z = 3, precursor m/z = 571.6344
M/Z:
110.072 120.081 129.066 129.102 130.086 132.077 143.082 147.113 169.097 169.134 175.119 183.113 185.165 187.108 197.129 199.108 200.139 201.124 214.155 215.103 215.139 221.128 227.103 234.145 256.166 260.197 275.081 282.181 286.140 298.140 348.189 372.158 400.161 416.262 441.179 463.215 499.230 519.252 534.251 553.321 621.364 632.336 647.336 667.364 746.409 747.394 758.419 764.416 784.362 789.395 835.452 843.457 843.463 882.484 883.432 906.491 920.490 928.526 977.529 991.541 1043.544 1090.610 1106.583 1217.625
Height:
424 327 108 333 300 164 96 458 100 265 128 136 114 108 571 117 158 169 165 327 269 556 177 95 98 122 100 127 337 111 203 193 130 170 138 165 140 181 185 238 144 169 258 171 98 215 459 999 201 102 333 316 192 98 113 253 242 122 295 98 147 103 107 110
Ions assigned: 110.072 = imm. H; 120.081 = imm. F; 175.119 = y1; 214.155 = a2; 256.166 = int(LAA); 348.189 = int(SFL); 372.158 = b3-NH3; 416.262 = y4; 553.321 = y5; 667.364 = y6; 747.394 = y7-NH3; 764.416 = y7; 789.395 = b7-H2O; 835.452 = y8; 906.491 = y9; 977.529 = y10; 1090.610 = y11
Proposed peptide: QLM(+15.99)SFLAAAPNHGLAR (high)
Mass error: -0.8 ppm | Intensity explained: 32% | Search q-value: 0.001 | Precursor neutral mass: 1711.881 Da | Residues whose order the peaks leave open: Q1-F5, G13-A15

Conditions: Organisms in this study: Spodoptera frugiperda and Trichoplusia ni. Sample conditions: strain: Sf21; material: cells; extract: tryptic peptides, high pH reversed-phase prefractionated; method: MaxQuant Andromeda peak list, HCD FTMS. The digest was prepared with trypsin. Fragments with a clear isotope pattern were recalculated as singly charged ions.